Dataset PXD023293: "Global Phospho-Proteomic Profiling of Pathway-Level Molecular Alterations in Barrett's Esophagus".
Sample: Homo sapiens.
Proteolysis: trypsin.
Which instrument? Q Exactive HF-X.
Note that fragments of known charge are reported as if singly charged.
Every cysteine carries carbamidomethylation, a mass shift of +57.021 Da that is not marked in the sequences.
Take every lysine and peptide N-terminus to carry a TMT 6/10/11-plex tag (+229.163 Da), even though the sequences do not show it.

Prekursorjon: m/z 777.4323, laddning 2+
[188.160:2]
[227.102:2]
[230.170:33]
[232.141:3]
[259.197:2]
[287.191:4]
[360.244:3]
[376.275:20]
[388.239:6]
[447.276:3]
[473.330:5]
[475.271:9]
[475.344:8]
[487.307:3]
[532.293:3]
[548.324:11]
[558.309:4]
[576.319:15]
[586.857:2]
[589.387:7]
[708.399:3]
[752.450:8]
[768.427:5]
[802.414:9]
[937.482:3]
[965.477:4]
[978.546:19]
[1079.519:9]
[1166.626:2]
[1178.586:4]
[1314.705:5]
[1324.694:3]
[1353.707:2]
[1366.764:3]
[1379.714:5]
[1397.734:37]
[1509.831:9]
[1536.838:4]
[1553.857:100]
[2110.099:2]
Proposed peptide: GTSTPEYNVK (very high)
Mods: only the fixed ones
Cleavages seen: 8 of 9
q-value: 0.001
Precursor neutral mass: 1552.850 Da
Order taken from the database: P5-E6
Peak identities: 230.170 -> cleaved tag; 259.197 -> a(1); 287.191 -> b(1); 360.244 -> a(2); 376.275 -> y(1); 388.239 -> b(2); 447.276 -> a(3); 475.271 -> b(3); 475.344 -> y(2); 548.324 -> a(4); 558.309 -> b(4)-H2O; 576.319 -> b(4); 589.387 -> y(3); 752.450 -> y(4); 768.427 -> precursor-H2O++; 802.414 -> b(6); 937.482 -> a(7); 965.477 -> b(7); 978.546 -> y(6); 1079.519 -> b(8); 1166.626 -> y(8); 1178.586 -> b(9); 1553.857 -> precursor